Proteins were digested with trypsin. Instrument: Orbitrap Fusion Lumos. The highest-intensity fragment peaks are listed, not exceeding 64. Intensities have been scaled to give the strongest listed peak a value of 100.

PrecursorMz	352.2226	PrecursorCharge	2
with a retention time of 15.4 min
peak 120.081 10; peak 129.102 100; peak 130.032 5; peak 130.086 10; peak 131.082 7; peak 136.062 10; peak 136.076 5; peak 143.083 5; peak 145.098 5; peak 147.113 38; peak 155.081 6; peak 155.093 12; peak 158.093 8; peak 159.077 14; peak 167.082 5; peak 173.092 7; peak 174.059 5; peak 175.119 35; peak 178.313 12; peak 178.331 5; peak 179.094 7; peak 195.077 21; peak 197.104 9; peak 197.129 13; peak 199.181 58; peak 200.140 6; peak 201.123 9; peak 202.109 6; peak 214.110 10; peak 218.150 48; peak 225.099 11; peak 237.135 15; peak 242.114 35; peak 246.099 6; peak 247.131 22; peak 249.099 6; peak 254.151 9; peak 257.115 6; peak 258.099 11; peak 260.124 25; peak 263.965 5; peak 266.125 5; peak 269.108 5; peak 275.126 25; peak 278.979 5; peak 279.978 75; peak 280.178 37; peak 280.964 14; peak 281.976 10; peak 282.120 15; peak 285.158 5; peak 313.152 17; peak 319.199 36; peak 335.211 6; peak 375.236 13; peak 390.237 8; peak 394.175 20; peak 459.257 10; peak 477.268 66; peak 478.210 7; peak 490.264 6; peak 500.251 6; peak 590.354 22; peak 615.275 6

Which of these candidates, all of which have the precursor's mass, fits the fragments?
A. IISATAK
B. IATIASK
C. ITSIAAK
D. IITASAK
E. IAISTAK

Candidate A. Count the b and y ions that match: 6 for A, 2 for B, 3 for C, 4 for D and 4 for E.

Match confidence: almost certain, 99%
Peak assignments: y1 at 147.11, y2 at 218.15, y3 at 319.20, y4 at 390.24, y5 at 477.27, y6 at 590.35, y1-H2O at 129.10, y1-NH3 at 130.09, y2-H2O at 200.14, y2-NH3 at 201.12, y5-H2O at 459.26, a2 at 199.18, int. SAT-H2O at 242.11, int. SAT at 260.12